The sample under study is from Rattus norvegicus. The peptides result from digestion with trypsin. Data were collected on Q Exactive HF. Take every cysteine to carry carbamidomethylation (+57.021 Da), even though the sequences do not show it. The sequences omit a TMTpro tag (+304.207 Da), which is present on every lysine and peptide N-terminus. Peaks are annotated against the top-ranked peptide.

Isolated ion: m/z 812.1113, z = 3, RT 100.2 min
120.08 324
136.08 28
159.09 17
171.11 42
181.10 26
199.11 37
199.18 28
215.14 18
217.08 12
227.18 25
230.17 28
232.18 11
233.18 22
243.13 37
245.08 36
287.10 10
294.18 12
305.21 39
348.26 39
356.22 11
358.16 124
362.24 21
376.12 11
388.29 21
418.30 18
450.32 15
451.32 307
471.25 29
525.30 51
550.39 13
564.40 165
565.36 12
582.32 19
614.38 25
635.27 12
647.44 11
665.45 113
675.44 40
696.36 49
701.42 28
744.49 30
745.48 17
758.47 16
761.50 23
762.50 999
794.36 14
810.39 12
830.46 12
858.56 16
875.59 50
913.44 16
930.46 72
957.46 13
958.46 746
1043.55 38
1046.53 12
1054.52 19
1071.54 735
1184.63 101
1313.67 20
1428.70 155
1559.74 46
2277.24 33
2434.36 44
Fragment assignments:
762.50,y4+
958.46,b6+
1071.54,b7+
120.08,imm. F
451.32,y1+
564.40,y2+
1428.70,b10+
358.16,internal-IED
665.45,y3+
1184.63,b8+
930.46,a6+
525.30,b2+
875.59,y5+
696.36,b4+
1559.74,b11+
171.11,internal-PT-CO
305.21,intact tag
1043.55,a7+
243.13,internal-IE
199.11,internal-PT
245.08,internal-ED
744.49,y4-H2O+
471.25,internal-LIED
136.08,imm. Y
199.18,internal-LI-CO
181.10,internal-PT-H2O
227.18,internal-LI
362.24,b1+
1313.67,b9+
1054.52,b7-NH3+
582.32,b3+
215.14,internal-TL
745.48,y4-NH3+
858.56,y5-NH3+
794.36,b5-NH3+
217.08,internal-ED-CO
647.44,y3-H2O+
356.22,internal-LIE
376.12,internal-EDM
287.10,internal-GND
Peptide: GYGNDFLIEDMIPTLK
Probability correct: 99%
PTMs: only the fixed ones
Calculated mass: 2433.3111 Da
Mass error: +0.4 ppm
Share of listed intensity explained: 90%
Backbone bonds with an ion: 14 of 15
Protein: Potassium voltage-gated channel subfamily KQT member 3 (Kcnq3, O88944)
Location: 502-517
Species: Rattus norvegicus
Measured neutral mass: 2433.312 Da